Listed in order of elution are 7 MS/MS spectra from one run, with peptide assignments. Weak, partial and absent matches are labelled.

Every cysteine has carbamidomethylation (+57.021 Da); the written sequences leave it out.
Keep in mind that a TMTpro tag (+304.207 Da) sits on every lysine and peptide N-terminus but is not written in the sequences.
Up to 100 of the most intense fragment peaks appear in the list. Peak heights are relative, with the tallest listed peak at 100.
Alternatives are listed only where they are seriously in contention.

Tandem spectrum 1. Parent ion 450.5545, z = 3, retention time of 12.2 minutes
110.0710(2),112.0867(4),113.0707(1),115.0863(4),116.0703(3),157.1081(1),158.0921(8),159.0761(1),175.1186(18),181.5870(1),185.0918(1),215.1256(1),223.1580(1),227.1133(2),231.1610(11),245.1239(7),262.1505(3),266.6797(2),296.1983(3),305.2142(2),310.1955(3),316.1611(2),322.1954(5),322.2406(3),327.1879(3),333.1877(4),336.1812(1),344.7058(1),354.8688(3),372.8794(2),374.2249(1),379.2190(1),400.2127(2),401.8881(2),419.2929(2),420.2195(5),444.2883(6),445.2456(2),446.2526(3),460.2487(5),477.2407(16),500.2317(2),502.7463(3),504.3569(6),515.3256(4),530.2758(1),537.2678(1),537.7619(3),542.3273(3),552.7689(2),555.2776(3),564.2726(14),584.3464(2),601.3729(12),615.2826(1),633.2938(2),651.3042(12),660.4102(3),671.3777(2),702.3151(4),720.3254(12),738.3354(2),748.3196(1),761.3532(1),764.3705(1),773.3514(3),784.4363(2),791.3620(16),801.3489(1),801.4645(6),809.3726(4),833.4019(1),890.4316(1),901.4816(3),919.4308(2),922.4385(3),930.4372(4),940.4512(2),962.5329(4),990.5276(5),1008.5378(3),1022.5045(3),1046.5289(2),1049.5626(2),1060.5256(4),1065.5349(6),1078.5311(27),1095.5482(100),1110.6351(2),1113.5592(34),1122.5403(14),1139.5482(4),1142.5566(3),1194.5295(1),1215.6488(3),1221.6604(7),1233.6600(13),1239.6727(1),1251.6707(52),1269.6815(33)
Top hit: RAS[+79.9663]SSGSASR
Conf.: 70%
Alternatives: RASS[+79.9663]SGSASR (prob. 25%)
These differ only in where the modification sits.
Identified fragments (first sequence):
immonium R-17: 112.0867
y1-18: 157.1081
y1-17: 158.0921
y1: 175.1186
b1^2: 231.1610
y2-17: 245.1239
y2: 262.1505
b2^2: 266.6797
intact tag: 305.2142
y3-17: 316.1611
y3: 333.1877
b4-98^2: 344.7058
y4: 420.2195
b7-98^2: 460.2487
y5: 477.2407
b7-18^2: 500.2317
a2: 504.3569
b2-17: 515.3256
y6: 564.2726
b3-98: 601.3729
y7-18: 633.2938
y7: 651.3042
y8-98: 720.3254
y9-98: 791.3620
b6: 930.4372
b8-98: 990.5276

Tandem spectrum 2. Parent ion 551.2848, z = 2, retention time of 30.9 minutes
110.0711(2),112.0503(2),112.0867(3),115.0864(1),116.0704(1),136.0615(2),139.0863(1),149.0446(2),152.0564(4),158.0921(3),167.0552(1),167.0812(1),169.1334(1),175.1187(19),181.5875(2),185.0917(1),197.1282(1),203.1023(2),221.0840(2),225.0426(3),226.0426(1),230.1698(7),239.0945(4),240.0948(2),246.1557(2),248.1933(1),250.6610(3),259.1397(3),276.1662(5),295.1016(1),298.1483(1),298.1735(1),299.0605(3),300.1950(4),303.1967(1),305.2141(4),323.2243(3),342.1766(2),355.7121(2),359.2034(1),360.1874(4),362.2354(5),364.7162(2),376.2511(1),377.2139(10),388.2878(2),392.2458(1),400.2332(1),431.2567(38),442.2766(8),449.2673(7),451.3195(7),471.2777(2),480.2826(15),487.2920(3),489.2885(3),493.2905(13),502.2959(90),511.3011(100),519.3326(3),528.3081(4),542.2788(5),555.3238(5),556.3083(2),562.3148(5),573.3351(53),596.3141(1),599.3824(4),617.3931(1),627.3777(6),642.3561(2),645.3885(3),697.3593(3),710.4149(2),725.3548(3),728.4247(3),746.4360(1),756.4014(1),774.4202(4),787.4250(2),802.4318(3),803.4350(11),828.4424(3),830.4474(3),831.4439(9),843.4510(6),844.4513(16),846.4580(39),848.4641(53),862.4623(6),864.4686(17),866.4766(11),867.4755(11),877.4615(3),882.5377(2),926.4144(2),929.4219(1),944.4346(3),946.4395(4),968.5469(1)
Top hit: GS[+79.9663]PVTTR
Conf.: 99%
Identified fragments:
immonium R-17: 112.0867
y1-17: 158.0921
y1: 175.1187
y2-17: 259.1397
y2: 276.1662
internal PVT: 298.1735
intact tag: 305.2141
y3-18: 359.2034
y3-17: 360.1874
b1: 362.2354
y3: 377.2139
b2-98: 431.2567
prec-98^2: 502.2959
b3-98: 528.3081
prec-18^2: 542.2788
y5-18: 555.3238
y5-17: 556.3083
y5: 573.3351
b4-98: 627.3777
y6-98: 642.3561
a4: 697.3593
b4: 725.3548
b5-98: 728.4247

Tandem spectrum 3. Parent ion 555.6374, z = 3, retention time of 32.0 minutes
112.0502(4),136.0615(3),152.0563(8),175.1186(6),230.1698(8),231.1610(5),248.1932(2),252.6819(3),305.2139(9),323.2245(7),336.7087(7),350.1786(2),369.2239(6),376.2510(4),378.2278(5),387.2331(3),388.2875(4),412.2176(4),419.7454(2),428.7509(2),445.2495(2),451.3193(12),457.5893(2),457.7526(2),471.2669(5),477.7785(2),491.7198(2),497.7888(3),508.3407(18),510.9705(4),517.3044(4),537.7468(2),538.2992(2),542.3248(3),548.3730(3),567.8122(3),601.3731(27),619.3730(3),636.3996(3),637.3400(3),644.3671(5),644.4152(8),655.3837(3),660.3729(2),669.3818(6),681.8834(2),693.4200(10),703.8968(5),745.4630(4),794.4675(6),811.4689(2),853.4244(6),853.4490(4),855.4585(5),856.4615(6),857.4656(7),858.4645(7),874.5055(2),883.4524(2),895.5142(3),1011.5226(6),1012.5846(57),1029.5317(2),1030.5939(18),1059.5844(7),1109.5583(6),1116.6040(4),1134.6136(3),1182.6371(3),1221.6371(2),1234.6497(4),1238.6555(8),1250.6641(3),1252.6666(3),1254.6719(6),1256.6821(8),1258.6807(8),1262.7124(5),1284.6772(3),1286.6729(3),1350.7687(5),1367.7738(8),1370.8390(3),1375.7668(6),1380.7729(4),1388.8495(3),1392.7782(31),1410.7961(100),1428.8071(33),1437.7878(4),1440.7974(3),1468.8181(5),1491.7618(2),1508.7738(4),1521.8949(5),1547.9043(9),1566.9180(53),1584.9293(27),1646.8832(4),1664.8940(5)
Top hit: RAS[+79.9663]ATTGQGK
Conf.: 99%
Identified fragments:
b1^2: 231.1610
intact tag: 305.2139
b4-98^2: 336.7087
b3^2: 350.1786
b5-98^2: 387.2331
y1: 451.3193
y2: 508.3407
b3-98: 601.3731
y3-17: 619.3730
y3: 636.3996
y4: 693.4200
y5: 794.4675
b5-18: 853.4244
b6-98: 874.5055
y6: 895.5142
b8-98: 1059.5844
b9-98: 1116.6040
prec: 1664.8940

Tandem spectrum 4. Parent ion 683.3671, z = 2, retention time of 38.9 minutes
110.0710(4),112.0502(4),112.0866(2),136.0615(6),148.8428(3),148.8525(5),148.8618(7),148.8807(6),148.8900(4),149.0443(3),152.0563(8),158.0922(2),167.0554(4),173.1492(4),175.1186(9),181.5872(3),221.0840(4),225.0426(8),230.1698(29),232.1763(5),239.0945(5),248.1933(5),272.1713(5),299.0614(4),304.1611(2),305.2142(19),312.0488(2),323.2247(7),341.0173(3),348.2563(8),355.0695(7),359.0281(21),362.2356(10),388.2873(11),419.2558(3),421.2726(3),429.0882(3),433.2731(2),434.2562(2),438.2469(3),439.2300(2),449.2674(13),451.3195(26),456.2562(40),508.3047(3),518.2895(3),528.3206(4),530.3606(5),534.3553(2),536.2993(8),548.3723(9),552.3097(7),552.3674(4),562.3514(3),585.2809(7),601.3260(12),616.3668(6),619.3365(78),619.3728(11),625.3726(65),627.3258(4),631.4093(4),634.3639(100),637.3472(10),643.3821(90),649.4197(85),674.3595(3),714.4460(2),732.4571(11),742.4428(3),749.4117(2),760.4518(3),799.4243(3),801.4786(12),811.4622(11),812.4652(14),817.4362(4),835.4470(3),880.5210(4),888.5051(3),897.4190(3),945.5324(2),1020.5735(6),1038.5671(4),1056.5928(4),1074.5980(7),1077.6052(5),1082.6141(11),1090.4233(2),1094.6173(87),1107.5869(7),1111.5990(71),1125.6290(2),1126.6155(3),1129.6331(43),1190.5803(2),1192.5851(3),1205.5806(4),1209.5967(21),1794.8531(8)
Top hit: GSST[+79.9663]PTK
Conf.: 99%
Identified fragments:
intact tag: 305.2142
b1: 362.2356
a2: 421.2726
b2: 449.2674
y1: 451.3195
a3: 508.3047
b3-18: 518.2895
y2-18: 534.3553
b3: 536.2993
y2: 552.3674
b4-98: 619.3365
y3-18: 631.4093
y3: 649.4197
prec-18^2: 674.3595
y4-98: 732.4571
b6-98: 817.4362

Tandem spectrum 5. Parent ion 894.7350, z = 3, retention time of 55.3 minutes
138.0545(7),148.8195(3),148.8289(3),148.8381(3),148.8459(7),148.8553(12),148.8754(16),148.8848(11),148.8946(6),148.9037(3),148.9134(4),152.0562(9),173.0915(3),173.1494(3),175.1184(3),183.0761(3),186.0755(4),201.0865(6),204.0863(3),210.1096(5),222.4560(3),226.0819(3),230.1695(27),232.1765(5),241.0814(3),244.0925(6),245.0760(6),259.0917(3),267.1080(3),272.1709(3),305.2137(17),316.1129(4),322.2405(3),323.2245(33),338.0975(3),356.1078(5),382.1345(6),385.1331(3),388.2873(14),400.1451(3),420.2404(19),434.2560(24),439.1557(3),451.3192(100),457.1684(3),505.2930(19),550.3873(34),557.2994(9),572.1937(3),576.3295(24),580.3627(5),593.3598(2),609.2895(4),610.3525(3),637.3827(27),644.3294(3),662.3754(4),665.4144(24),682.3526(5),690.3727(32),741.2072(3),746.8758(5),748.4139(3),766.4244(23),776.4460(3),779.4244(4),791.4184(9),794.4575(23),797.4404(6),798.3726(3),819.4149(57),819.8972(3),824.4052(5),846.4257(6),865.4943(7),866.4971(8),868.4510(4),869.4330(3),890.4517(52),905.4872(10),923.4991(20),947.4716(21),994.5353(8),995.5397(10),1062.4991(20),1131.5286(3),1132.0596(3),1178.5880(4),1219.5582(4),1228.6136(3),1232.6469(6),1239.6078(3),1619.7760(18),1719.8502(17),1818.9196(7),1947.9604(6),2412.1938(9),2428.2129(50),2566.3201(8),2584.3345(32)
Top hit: EAANEAGDSS[+79.9663]QDEAEEDVK
Conf.: 50%
Alternatives: EAANEAGDS[+79.9663]SQDEAEEDVK (prob. 45%)
These differ only in where the modification sits.
Identified fragments (first sequence):
internal EA-28: 173.0915
internal EA-18: 183.0761
internal EA: 201.0865
internal NE-18: 226.0819
internal EE-18: 241.0814
internal NE: 244.0925
internal DE: 245.0760
internal EE: 259.0917
intact tag: 305.2137
internal DEA: 316.1129
b1: 434.2560
y1: 451.3192
b2: 505.2930
y2: 550.3873
b3: 576.3295
a4: 662.3754
y3: 665.4144
b4: 690.3727
y4-18: 776.4460
a5: 791.4184
y4: 794.4575
b5: 819.4149
b6: 890.4517
y5-18: 905.4872
y5: 923.4991
b7: 947.4716
y6: 994.5353
y6 13C: 995.5397
b8: 1062.4991
b9-18: 1131.5286

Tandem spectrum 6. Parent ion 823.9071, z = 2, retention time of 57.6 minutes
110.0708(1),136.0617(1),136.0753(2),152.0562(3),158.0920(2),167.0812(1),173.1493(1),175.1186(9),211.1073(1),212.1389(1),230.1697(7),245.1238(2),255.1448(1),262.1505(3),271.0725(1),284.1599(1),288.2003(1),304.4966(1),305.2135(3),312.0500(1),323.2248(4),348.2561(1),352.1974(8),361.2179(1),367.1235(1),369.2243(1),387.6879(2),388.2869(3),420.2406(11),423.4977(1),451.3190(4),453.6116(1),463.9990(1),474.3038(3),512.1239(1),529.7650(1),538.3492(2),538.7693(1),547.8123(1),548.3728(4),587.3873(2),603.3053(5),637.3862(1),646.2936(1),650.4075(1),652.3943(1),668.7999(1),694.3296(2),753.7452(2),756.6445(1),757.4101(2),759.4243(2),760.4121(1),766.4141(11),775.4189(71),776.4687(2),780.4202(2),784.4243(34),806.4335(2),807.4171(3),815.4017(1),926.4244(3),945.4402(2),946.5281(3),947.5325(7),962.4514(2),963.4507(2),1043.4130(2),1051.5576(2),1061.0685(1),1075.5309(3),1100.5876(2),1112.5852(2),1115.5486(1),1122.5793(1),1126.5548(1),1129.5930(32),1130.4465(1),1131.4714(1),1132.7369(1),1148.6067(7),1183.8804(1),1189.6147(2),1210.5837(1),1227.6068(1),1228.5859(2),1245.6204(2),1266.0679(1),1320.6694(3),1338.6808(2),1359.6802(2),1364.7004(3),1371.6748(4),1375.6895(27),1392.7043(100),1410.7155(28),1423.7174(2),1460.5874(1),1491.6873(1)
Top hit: DGGS[+79.9663]GNSTIIVSR
Conf.: 95%
Identified fragments:
y1-17: 158.0920
y1: 175.1186
y2-17: 245.1238
y2: 262.1505
intact tag: 305.2135
y3: 361.2179
b1: 420.2406
y4: 474.3038
y5: 587.3873
b4-98: 603.3053
y9: 946.5281
b8-98: 962.4514
b9-98: 1075.5309
y12-98: 1129.5930

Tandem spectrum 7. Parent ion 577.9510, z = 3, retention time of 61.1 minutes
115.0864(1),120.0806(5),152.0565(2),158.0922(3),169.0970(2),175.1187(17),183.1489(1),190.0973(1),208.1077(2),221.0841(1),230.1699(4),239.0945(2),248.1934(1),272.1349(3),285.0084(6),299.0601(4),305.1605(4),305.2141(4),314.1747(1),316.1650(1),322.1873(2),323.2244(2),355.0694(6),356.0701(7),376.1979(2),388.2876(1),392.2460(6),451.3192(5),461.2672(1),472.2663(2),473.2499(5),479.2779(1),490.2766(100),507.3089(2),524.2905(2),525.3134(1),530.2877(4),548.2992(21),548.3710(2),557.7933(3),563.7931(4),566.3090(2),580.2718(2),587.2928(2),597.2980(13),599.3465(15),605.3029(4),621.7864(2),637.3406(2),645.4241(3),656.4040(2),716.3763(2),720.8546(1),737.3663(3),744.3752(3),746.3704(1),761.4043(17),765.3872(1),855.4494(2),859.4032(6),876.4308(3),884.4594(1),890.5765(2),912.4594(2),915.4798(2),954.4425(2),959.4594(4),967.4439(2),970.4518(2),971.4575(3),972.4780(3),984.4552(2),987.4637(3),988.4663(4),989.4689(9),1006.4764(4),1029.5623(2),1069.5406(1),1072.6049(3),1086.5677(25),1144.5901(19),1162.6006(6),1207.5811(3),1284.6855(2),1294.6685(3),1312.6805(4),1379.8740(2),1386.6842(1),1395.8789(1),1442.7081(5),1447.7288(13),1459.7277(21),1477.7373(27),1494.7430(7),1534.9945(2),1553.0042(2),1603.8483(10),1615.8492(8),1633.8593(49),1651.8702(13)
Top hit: SSS[+79.9663]PLDRDPAFR
Conf.: 99%
Identified fragments:
immonium F: 120.0806
y1-17: 158.0922
internal PA: 169.0970
y1: 175.1187
internal DR: 272.1349
y2-17: 305.1605
intact tag: 305.2141
internal PAF: 316.1650
y2: 322.1873
y3-17: 376.1979
b1: 392.2460
b2-18: 461.2672
y4-18: 472.2663
y4-17: 473.2499
b2: 479.2779
y4: 490.2766
b3-98: 548.2992
y5-18: 587.2928
internal PLDRD: 597.2980
y5: 605.3029
b8^2: 621.7864
y6-17: 744.3752
y6: 761.4043
y7-17: 859.4032
y7: 876.4308
b7-98: 1029.5623
y9-17: 1069.5406
y9: 1086.5677
b8-98: 1144.5901
b10-98: 1312.6805

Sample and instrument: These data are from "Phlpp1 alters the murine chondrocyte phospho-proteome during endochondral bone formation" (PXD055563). Sample organism: Mus musculus. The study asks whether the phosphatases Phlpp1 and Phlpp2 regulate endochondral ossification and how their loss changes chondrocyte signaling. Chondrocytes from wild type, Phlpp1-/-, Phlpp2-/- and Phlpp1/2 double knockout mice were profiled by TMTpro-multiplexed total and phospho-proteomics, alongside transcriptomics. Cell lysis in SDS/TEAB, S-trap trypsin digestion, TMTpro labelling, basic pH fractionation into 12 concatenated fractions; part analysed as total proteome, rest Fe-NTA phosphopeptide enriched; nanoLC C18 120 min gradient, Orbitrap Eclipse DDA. The enzyme used for digestion was trypsin.